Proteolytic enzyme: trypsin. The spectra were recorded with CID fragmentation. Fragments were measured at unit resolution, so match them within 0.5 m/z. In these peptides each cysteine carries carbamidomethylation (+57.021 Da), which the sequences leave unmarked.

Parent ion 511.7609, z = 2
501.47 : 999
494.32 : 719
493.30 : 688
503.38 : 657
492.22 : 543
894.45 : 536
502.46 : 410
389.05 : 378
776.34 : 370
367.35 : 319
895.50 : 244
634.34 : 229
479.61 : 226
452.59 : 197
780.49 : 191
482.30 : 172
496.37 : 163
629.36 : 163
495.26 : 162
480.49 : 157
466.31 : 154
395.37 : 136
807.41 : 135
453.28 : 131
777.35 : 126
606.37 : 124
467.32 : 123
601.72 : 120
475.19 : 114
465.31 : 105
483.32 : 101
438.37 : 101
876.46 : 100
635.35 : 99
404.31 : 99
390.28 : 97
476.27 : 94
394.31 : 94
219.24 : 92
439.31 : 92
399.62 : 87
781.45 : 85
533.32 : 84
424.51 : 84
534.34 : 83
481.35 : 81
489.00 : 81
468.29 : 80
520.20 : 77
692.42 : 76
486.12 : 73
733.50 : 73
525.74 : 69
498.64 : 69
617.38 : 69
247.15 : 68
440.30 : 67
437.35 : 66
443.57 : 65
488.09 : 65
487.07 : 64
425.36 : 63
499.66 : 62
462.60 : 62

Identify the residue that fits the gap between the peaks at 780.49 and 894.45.
Gap 113.96: asparagine (N), residue mass 114.04.

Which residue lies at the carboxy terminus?
Lysine, written K.

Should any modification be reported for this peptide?
No reportable modification.

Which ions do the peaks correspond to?
y3: 389.05
y6: 780.49
y7: 894.45
b5: 634.34
b7: 876.46
b5-NH3: 617.38
b5 iso1: 635.35
y6 iso1: 781.45
y7 iso1: 895.50

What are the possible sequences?
KNFEDLEK
Reliability: probable, 95%

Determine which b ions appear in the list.
b5 and b7.

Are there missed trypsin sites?
No cut occurred after K1, so the count is 1.